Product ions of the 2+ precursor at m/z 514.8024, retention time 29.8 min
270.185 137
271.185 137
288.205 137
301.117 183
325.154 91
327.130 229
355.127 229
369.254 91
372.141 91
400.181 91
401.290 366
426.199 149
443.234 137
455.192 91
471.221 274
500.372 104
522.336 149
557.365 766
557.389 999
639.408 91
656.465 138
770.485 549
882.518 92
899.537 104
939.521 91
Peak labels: y2 +LR at 288.205, y3 +L at 401.290, y5 +GV at 557.389, y7 +NV at 770.485, y8 +E at 899.537, b5 at 471.221, y8-NH3 at 882.518, y9-NH3 at 939.521, b4-NH3 at 355.127, internal GVL at 270.185, internal GEN at 301.117, internal VGVL at 369.254
Peptide candidates:
#1 AGENVGVLLR isolated at M+1, probability 0.85
#2 ERADRILR, probability 0.10
More than one sequence is compatible with the scan.
Modifications: none | Neutral mass: 1027.590 Da (M+1 peak) | Stretches of unproven order: A1-G2, N4-V5, G6-V7, L9-R10

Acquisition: The peptides result from digestion with trypsin. Spectrometer: TripleTOF 5600.